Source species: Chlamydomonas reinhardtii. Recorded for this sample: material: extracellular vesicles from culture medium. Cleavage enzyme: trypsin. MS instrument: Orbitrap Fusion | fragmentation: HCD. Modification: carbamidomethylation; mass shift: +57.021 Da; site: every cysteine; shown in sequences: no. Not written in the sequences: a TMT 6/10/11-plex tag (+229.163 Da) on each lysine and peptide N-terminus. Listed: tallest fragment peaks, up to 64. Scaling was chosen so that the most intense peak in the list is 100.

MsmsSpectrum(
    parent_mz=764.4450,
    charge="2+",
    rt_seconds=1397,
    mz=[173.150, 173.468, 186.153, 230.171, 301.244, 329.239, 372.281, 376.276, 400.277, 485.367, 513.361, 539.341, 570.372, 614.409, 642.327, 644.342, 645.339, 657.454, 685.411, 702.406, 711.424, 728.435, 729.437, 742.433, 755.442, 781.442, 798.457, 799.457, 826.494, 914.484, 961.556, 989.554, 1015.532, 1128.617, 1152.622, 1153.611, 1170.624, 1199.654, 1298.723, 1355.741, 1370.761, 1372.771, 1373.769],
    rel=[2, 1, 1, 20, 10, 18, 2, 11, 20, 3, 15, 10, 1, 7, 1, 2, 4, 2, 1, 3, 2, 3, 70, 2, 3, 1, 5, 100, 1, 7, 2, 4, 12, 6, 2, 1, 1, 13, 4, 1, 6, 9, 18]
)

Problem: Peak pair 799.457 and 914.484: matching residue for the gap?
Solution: The step is 115.027; aspartate (D) has residue mass 115.027 and matches it.

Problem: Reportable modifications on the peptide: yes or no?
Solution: None to report.

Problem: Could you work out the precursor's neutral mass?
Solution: 1526.875 Da = 2 × (m/z − 1.00728).

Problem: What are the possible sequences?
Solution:
1. VAITDPYYK: very strong, 99%

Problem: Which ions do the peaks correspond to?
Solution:
  799.46 y4
  729.44 b5
  230.17 whole tag
  400.28 b2
  329.24 b1
  513.36 b3
  1199.65 y8
  1015.53 y6
  376.28 y1
  539.34 y2
  301.24 a1
  614.41 b4
  914.48 y5
  1128.62 y7
  989.55 b7
  755.44 precursor-H2O++
  485.37 a3
  702.41 y3
  1152.62 b8
  711.42 b5-H2O
  372.28 a2
  961.56 a7
  826.49 b6
  781.44 y4-H2O

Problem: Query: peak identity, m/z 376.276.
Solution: The peak at m/z 376.276 comes from y1, that is, the last residue (K), charge 1+.